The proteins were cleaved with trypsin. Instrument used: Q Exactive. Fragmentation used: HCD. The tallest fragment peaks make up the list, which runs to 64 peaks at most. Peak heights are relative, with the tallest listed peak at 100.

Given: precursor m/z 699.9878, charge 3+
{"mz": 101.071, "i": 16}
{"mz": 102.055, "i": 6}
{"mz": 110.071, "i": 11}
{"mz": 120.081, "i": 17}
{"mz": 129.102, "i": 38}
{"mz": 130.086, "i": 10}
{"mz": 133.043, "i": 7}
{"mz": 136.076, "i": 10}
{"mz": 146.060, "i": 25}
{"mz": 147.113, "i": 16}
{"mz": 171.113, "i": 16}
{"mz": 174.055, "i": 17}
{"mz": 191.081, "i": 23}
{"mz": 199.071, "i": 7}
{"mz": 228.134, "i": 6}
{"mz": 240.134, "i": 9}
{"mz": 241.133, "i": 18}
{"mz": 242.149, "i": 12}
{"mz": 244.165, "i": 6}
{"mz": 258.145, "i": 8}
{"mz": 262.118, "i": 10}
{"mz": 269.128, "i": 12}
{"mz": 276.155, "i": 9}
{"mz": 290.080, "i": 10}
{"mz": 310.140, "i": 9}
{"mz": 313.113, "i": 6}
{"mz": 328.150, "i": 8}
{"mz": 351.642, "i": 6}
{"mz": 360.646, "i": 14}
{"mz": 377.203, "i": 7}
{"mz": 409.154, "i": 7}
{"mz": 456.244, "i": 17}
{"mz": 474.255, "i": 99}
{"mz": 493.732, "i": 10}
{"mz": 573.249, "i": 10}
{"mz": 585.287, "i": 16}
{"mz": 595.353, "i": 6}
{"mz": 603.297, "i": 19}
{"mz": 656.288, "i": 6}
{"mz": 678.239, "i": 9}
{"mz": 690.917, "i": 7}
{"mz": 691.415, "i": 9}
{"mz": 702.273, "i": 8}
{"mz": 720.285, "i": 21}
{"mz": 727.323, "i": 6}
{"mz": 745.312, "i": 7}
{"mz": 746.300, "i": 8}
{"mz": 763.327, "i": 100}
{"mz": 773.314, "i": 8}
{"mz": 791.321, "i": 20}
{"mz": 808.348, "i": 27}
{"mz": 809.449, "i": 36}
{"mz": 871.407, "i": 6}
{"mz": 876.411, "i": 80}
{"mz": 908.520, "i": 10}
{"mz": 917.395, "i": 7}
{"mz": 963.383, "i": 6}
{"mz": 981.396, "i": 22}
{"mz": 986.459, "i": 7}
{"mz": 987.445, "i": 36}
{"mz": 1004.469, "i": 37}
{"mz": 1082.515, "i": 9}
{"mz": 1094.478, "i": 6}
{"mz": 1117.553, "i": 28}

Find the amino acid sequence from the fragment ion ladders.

The precursor ion (m/z 699.9878, charge 3+) has a neutral mass of 2096.942 Da.

y fragments, read from the C-terminus, starting with one water and one proton (19.018):
y1 147.113: +128.095 = K
y2 276.155: +129.042 = E
y3 377.203: +101.048 = T
y4 474.255: +97.052 = P
y5 603.297: +129.042 = E
y6 763.327: +160.030 = C(+57.02)
y7 876.411: +113.084 = L/I
y8 1004.469: +128.058 = Q
y9 1117.553: +113.084 = L/I
From the final y ion to the full peptide (MH+): 980.40 = unidentified residues

From a start of one proton (1.007), the b ions read from the N-terminal end:
b2 171.113: +170.106 = a gap (could be A + V, or G + L/I, in either order)
b3 228.134: +57.021 = G
b 573.249: +345.115 = unidentified residues
b 720.285: +147.036 = M(+15.99)
b 791.321: +71.036 = A
b 981.396: +190.075 = W(+3.99)
b 1094.478: +113.082 = L/I

From these steps alone: [gap 170.106]G[gap 345.115]M[+15.9949]AW[+3.9949]LQLC[+57.0215]EPTEK. Read L as L or I.

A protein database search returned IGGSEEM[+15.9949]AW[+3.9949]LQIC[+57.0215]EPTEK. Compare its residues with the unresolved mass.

170.106 = IG (calculated 170.106)
345.115 = SEE (calculated 345.117)
Its calculated mass is 2096.939 Da, and the precursor gives 2096.942.

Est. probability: 90%
Peak assignments: 147.113 y1, 276.155 y2, 377.203 y3, 474.255 y4, 603.297 y5, 763.327 y6, 876.411 y7, 1004.469 y8, 1117.553 y9, 171.113 b2, 228.134 b3, 573.249 b6, 720.285 b7, 791.321 b8, 981.396 b9, 1094.478 b10, 129.102 y1-H2O, 130.086 y1-NH3, 258.145 y2-H2O, 456.244 y4-H2O, 585.287 y5-H2O, 745.312 y6-H2O, 746.300 y6-NH3, 986.459 y8-H2O, 987.445 y8-NH3, 493.732 y8-H2O²⁺, 656.288 b7-CH4SO, 702.273 b7-H2O, 727.323 b8-CH4SO, 773.314 b8-H2O, 917.395 b9-CH4SO, 963.383 b9-H2O, 242.149 int. LQ, 262.118 int. AW[+3.9949], 290.080 int. C[+57.0215]E, 310.140 int. EPT-H2O, 328.150 int. EPT, 409.154 int. M[+15.9949]AW[+3.9949], 101.071 imm Q, 102.055 imm E, 133.043 imm C(cam)